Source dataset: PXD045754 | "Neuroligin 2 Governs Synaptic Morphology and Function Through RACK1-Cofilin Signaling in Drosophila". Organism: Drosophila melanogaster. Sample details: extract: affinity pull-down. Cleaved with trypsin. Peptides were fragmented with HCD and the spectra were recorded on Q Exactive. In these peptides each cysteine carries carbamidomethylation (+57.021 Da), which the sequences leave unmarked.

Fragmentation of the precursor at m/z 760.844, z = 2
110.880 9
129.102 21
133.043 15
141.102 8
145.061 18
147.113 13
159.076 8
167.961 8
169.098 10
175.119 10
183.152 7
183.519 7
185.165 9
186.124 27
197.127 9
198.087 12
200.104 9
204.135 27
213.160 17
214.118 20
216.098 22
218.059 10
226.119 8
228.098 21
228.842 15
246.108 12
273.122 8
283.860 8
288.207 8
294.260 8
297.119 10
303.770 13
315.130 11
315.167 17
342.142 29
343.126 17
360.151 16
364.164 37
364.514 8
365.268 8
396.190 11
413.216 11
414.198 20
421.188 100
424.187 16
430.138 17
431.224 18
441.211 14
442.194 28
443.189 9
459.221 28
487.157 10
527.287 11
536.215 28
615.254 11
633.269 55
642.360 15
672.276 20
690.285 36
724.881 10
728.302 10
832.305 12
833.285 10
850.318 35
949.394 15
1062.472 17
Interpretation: SGTNVLVCGPN[Deamidated]GCGK (0.99)
Chemical formula: C60H101N19O23S2
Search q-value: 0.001
Assignments:
  421.188 y(4)
  633.269 y(6)
  364.164 y(3)
  690.285 y(7)
  850.318 y(8)
  342.142 b(4)-H2O
  536.215 y(5)
  459.221 b(5)
  442.194 b(5)-NH3
  204.135 y(2)
  186.124 y(2)-H2O
  216.098 internal TN
  228.098 b(3)-H2O
  129.102 y(1)-H2O
  214.118 internal NV
  431.224 a(5)
  145.061 b(2)
  430.138 internal CGPN[Deamidated]
  213.160 internal VL
  343.126 b(4)-NH3
  1062.472 y(10)
  315.167 internal TNV
  360.151 b(4)
  949.394 y(9)
  133.043 imm(C(cam))
  441.211 b(5)-H2O
  147.113 y(1)
  198.087 internal TN-H2O
  246.108 b(3)
  833.285 y(8)-NH3
  218.059 internal CG
  185.165 internal VL-CO
  159.076 internal GT